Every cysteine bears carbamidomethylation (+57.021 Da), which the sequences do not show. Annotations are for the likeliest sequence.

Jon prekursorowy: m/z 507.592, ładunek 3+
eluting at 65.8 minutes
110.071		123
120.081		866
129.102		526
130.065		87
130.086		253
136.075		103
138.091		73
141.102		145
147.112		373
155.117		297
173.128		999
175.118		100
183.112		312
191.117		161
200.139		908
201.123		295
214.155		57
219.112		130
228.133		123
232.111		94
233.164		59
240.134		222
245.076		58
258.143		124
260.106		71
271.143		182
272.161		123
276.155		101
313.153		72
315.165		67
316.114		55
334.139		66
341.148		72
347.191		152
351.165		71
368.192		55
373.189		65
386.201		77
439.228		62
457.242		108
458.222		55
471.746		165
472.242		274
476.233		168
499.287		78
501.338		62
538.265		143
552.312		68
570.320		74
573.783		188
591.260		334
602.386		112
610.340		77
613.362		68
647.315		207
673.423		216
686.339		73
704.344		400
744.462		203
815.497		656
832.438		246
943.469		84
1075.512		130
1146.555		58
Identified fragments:
120.081	Imm-F
129.102	y1-18
130.086	y1-17
147.112	y1
191.117	internal-FA-28
200.139	a2
219.112	internal-FA
228.133	b2
245.076	internal-DE
258.143	y2-18
276.155	y2
316.114	internal-DEA
334.139	internal-FAD
347.191	y3
457.242	b8-17^2+
458.222	y4-18
471.746	y8-18^2+
472.242	y8-17^2+
476.233	y4
538.265	y9^2+
573.783	y10^2+
591.260	y5
647.315	y11^2+
686.339	y6-18
704.344	y6
832.438	y7
943.469	y8-17
1075.512	y9
1146.555	y10
Candidates, best first:
1) NLFADQKIDEAEK [99%]
Modifications: none; Molecular formula: C66H105N17O24; Theoretical neutral mass: 1519.7518 Da; Backbone bonds with an ion: 10 of 12; Observed mass: 1519.754 Da; Residues whose order the peaks leave open: N1-L2, D5-Q6

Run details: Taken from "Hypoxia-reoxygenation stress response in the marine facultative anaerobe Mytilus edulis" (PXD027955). Organism(s): Mytilus edulis. Digestion: trypsin. For these measurements the instrument was Q Exactive.